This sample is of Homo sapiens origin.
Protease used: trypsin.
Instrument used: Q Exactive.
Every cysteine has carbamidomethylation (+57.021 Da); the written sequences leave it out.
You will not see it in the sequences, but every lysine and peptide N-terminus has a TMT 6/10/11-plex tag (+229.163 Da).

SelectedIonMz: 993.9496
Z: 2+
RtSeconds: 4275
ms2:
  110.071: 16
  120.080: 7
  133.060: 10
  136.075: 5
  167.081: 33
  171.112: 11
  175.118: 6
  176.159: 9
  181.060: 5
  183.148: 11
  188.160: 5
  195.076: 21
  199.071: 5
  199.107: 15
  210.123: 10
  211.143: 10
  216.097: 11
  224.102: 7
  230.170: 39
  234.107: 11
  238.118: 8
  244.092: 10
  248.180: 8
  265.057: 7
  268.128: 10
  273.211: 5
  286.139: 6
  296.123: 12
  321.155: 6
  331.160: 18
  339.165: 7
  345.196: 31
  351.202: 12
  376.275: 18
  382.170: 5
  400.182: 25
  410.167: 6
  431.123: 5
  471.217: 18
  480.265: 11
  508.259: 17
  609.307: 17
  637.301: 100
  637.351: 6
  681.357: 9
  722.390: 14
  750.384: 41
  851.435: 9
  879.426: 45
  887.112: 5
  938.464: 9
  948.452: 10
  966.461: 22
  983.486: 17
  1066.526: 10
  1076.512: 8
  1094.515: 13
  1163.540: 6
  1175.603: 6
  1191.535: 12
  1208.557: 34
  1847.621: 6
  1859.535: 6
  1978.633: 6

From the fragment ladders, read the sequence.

With m/z 993.9496 and charge 2+, the precursor has a neutral mass of 1985.885 Da.

y series, read from the C-terminus, beginning at water plus a proton (19.018):
y1 133.060: +114.042 = N
y2 234.107: +101.047 = T
y3 331.160: +97.053 = P
From the last y ion up to MH+: 1655.73 = an unassigned stretch

Here is the b series, read from the N-terminus and starting from a proton (1.007):
b1 345.196: +344.189 = D with the terminal +229.16
b2 508.259: +163.063 = Y
b3 637.301: +129.042 = E
b4 750.384: +113.083 = L/I
b5 879.426: +129.042 = E
b6 966.461: +87.035 = S
b7 1094.515: +128.054 = Q
b8 1208.557: +114.042 = N

Joining the ladders at b 1208.557 and y 331.160: 448.18 = an unassigned stretch

So far the sequence reads DYELESQN<gap 448.18>PTN, with masses in place of the unread parts. Leu and Ile weigh the same, so both are written L.

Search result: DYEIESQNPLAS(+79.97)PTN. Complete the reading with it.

PLAS(+79.97) accounts for the 448.18 gap (calc. 448.172).
Calculated mass 1985.882 Da; observed 1985.885 Da.

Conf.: confident, 99%
Peak annotations: y1 at 133.060, y2 at 234.107, y3 at 331.160, b1 at 345.196, b2 at 508.259, b3 at 637.301, b4 at 750.384, b5 at 879.426, b6 at 966.461, b7 at 1094.515, b8 at 1208.557, y2-H2O at 216.097, y4-H3PO4 at 400.182, y5-H3PO4 at 471.217, y7-H3PO4 at 681.357, b6-H2O at 948.452, b7-H2O at 1076.512, b8-NH3 at 1191.535, a2 at 480.265, a3 at 609.307, a4 at 722.390, a5 at 851.435, a6 at 938.464, a7 at 1066.526, int PT-CO at 171.112, int PL-CO at 183.148, int PT at 199.107, int PL at 211.143, int S(+79.97)P at 265.057, immonium Y at 136.075, intact tag at 230.170